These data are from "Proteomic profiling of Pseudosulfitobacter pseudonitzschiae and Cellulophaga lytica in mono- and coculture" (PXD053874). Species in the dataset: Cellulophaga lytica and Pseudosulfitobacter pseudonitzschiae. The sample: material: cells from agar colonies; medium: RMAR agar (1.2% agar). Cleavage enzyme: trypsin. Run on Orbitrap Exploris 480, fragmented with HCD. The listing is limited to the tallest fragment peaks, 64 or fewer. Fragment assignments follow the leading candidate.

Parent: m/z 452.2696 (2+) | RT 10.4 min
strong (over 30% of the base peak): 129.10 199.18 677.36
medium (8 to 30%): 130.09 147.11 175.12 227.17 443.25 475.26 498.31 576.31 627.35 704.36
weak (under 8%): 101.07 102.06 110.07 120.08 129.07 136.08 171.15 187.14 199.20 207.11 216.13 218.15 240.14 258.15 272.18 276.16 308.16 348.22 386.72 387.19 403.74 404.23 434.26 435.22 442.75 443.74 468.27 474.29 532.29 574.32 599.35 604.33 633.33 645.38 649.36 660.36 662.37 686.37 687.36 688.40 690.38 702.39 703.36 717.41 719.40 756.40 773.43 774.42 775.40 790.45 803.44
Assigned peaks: 175.12 y1 +R, 404.23 y3 +QT, 475.26 y4 +A, 576.31 y5 +T, 677.36 y6 +T, 790.45 y7 +I, 227.17 b2 +LI, 773.43 y7-NH3, 386.72 y7-H2O++, 199.18 a2, 443.25 p-H2O++, 101.07 immonium Q
Match: LITTAQTR
P(correct): 0.99
Not ruled out: nothing close
Mods: none; Elemental formula: C38H70N12O13; Calculated monoisotopic mass: 902.5185 Da; Precursor error: +6.8 ppm; Explained intensity: 43%; Protein's organism: Cellulophaga lytica; Order not shown by the fragments: Q6-T7